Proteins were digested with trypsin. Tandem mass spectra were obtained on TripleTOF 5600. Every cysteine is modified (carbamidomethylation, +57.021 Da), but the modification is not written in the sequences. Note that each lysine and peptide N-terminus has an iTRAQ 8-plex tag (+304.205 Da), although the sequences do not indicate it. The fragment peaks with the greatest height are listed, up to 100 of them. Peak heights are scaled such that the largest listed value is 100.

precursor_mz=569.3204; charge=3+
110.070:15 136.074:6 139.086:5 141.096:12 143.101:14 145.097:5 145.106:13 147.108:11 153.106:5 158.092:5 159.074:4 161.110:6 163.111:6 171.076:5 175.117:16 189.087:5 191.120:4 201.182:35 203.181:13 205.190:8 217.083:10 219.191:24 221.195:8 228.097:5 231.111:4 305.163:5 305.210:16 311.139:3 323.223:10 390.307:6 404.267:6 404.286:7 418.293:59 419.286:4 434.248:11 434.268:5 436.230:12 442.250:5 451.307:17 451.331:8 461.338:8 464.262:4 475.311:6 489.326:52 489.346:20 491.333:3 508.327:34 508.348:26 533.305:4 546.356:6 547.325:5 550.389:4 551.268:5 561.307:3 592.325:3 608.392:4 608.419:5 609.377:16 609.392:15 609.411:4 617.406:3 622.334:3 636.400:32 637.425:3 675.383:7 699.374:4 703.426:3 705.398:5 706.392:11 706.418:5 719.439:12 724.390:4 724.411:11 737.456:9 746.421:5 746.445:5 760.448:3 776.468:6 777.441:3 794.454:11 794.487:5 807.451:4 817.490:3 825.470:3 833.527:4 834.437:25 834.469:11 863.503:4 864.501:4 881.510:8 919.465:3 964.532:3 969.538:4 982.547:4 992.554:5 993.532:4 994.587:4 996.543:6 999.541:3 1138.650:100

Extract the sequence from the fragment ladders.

Precursor: m/z 569.3204; charge: 3+; neutral mass: 1704.939 Da.

The y series goes from the C-terminus, and its starting value is water plus a proton (19.018):
y2 508.348: +489.330 = a gap that could be G + K(+304.21)
y3 609.392: +101.044 = T
y4 724.411: +115.019 = D
y5 825.470: +101.059 = T
y7 969.538: +144.068 = a gap that could be G + S
Step from the last y ion to MH+: 736.41 = a gap that this step does not resolve

b ladder from the N-terminus, baseline proton = 1.007:
b1 418.293: +417.286 = L/I with the terminal +304.21
b2 489.326: +71.033 = A
b3 636.400: +147.074 = F
b4 737.456: +101.056 = T
b5 794.487: +57.031 = G
b6 881.510: +87.023 = S
b7 982.547: +101.037 = T

Partial sequence: LAFTGSTDT{489.330}. L = Leu or Ile.

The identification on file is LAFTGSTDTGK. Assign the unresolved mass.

GK[+304.2054] accounts for the 489.330 gap (calc. 489.322).
The whole peptide comes to 1704.951 Da, against 1704.939 measured.

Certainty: confident, 99%
Marked peaks: 390.307 a1; 418.293 b1; 461.338 a2; 489.326 b2; 508.348 y2; 608.419 a3; 609.392 y3; 636.400 b3; 706.392 y4-H2O; 719.439 b4-H2O; 724.411 y4; 737.456 b4; 776.468 b5-H2O; 794.487 b5; 807.451 y5-H2O; 825.470 y5; 863.503 b6-H2O; 864.501 b6-H2O M+1; 881.510 b6; 964.532 b7-H2O; 969.538 y7; 982.547 b7